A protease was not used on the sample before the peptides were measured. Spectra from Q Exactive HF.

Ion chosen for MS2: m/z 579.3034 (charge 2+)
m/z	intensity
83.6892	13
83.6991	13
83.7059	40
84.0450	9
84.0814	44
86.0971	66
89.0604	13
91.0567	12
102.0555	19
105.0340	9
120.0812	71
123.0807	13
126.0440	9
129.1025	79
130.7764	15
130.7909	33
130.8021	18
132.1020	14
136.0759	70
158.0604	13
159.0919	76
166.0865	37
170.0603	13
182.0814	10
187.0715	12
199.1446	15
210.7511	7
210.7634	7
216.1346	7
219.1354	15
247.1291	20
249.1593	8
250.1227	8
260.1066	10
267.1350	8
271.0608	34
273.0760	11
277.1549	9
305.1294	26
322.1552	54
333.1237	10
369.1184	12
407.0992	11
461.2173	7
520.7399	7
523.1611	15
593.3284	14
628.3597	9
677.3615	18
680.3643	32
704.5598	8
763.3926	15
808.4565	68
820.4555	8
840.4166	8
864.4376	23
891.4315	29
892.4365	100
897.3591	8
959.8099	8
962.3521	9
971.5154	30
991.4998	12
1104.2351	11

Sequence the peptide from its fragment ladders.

Neutral mass 1156.592 Da (precursor m/z 579.3034, 2+).

Reading the y ions from the C-terminus, with water plus a proton (19.018) as the start:
y1 132.1020: +113.0842 = L/I
y2 247.1291: +115.0271 = D
y? 593.3284: +346.1993 = a gap that this step does not resolve
y? 680.3643: +87.0359 = S
y? 808.4565: +128.0922 = K
y? 971.5154: +163.0589 = Y
Whole peptide (MH+) minus the last y ion: 186.08 = W

These singly charged ions give only part of the sequence: WYKS[346.1993 Da]DL. L stands for leucine or isoleucine, which have the same mass.

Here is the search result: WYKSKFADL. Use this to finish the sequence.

346.1993: KFA, 346.200 by calculation
Total: 1156.592 Da calculated, 1156.592 Da from the precursor.

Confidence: high, 99%
Ion assignments: 132.1020 [y1], 247.1291 [y2], 593.3284 [y5], 680.3643 [y6], 808.4565 [y7], 971.5154 [y8], 461.2173 [b3-NH3], 322.1552 [a2], 84.0814 [immonium K-NH3], 86.0971 [immonium L/I], 120.0812 [immonium F], 136.0759 [immonium Y], 159.0919 [immonium W]